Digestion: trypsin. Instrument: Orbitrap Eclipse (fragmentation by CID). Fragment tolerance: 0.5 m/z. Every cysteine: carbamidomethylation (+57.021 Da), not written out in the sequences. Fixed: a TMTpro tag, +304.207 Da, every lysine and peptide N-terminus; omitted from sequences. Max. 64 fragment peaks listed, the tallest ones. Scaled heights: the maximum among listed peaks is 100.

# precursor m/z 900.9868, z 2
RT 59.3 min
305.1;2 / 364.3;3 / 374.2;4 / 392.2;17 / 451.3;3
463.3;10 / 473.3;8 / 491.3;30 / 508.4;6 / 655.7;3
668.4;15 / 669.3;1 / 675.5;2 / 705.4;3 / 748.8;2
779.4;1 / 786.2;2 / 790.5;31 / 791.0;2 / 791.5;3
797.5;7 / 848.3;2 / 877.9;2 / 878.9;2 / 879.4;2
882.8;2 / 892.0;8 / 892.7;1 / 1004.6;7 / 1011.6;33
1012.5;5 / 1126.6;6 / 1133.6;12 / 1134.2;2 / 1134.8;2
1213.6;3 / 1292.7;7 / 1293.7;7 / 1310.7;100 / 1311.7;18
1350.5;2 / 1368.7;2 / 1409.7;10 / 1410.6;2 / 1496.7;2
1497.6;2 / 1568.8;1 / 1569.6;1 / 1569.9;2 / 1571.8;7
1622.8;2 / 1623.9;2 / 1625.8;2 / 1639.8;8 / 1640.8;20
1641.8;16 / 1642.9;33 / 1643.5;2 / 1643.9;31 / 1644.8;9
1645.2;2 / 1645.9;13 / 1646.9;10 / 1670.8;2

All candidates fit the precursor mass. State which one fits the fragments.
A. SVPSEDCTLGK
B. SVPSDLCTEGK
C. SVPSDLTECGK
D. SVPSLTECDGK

Answer: C

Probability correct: 0.99
Ion assignments: 364.3 -> a1, 392.2 -> b1, 451.3 -> y1, 463.3 -> a2, 473.3 -> b2-H2O, 491.3 -> b2, 508.4 -> y2, 655.7 -> y9(2+), 668.4 -> y3, 669.3 -> y3+i, 675.5 -> b4, 705.4 -> y10(2+), 790.5 -> b5, 797.5 -> y4, 892.0 -> precursor-H2O(2+), 1004.6 -> b7, 1011.6 -> y6, 1012.5 -> y6+i, 1126.6 -> y7, 1133.6 -> b8, 1213.6 -> y8, 1292.7 -> y9-H2O, 1310.7 -> y9, 1311.7 -> y9+i, 1350.5 -> b10, 1409.7 -> y10, 1410.6 -> y10+i